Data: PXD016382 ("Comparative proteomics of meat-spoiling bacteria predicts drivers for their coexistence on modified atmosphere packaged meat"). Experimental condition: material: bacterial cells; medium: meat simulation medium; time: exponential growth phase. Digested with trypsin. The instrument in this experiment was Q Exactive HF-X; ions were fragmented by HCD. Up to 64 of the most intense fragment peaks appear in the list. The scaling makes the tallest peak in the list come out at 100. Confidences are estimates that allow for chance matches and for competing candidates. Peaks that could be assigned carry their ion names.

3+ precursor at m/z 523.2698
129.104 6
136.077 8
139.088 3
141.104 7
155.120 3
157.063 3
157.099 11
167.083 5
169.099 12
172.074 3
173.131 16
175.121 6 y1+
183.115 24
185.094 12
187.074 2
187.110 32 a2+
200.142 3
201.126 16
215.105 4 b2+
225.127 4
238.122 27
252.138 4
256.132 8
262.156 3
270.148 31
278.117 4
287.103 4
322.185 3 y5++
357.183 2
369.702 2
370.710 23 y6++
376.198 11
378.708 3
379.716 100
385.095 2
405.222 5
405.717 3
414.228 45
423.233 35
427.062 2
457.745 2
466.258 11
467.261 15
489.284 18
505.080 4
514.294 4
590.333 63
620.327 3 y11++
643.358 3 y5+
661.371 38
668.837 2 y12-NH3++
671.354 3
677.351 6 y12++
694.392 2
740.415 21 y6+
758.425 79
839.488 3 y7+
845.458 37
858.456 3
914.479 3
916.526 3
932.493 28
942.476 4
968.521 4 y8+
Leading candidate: DVNGDVEVPKNPER
ID confidence: 90%
Alternatives: none in contention
PTMs: none
Molecular formula: C65H106N20O25
Calculated monoisotopic mass: 1566.7638 Da
Error: +15.1 ppm
Explained intensity: 13%
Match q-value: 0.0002
From protein: Siderophore ABC transporter substrate-binding protein (RAK27_16225, A0AAW9K2Z2)
Organism: Carnobacterium maltaromaticum
Observed mass: 1566.788 Da
Probable co-eluting peptide: LSSPATLNSR, charge 2, m/z 523.29; its peaks: b2+ 201.126, y2+ 262.156, y3+ 376.198, y4+ 489.284, y5+ 590.333, y6+ 661.371, y7+ 758.425, y8+ 845.458, y9+ 932.493